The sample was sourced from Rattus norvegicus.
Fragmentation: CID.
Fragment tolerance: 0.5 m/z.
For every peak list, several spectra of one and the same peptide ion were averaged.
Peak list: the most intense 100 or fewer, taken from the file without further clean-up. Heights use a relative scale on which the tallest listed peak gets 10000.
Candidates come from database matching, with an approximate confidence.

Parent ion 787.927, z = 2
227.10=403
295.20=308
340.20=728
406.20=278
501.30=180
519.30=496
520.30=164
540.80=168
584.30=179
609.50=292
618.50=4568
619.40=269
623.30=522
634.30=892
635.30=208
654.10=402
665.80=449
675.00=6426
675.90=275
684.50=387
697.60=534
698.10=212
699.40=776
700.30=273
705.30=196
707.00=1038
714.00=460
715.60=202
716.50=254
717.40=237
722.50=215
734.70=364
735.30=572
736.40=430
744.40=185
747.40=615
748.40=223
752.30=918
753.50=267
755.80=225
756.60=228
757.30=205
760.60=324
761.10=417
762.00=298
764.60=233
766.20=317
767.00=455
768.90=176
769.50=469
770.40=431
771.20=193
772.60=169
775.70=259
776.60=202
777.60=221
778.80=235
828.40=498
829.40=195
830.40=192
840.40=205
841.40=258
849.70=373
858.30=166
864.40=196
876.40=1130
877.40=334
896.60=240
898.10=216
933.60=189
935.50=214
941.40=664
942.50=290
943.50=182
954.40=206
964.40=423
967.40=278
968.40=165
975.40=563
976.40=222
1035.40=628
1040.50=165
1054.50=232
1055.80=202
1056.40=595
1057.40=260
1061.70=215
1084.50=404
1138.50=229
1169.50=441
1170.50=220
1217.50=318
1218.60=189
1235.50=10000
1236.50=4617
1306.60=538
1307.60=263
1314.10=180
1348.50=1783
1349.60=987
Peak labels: 227.10 b2, 340.20 b3, 406.20 y3, 519.30 y4, 520.30 y4 isotope, 618.50 y10^2, 634.30 y5, 635.30 y5 isotope, 675.00 y11^2, 699.40 b6, 700.30 b6 isotope, 747.40 y6, 748.40 y6 isotope, 828.40 b7, 829.40 b7 isotope, 876.40 y7, 877.40 y7 isotope, 941.40 b8, 942.50 b8 isotope, 975.40 y8, 976.40 y8 isotope, 1056.40 b9, 1057.40 b9 isotope, 1138.50 y9, 1169.50 b10, 1170.50 b10 isotope, 1217.50 y10-H2O, 1218.60 y10-H2O isotope, 1235.50 y10, 1236.50 y10 isotope, 1306.60 b11, 1307.60 b11 isotope, 1348.50 y11, 1349.60 y11 isotope
Peptide candidates:
- LILPYVELDLHSY (very high)
Calculated monoisotopic mass: 1573.8392 Da
Intensity explained: 67%
Backbone bonds with an ion: 10 of 12
Protein match: Isocitrate dehydrogenase [NADP] cytoplasmic (Idh1, P41562)
Residues: 30-42
Taxon: Rattus norvegicus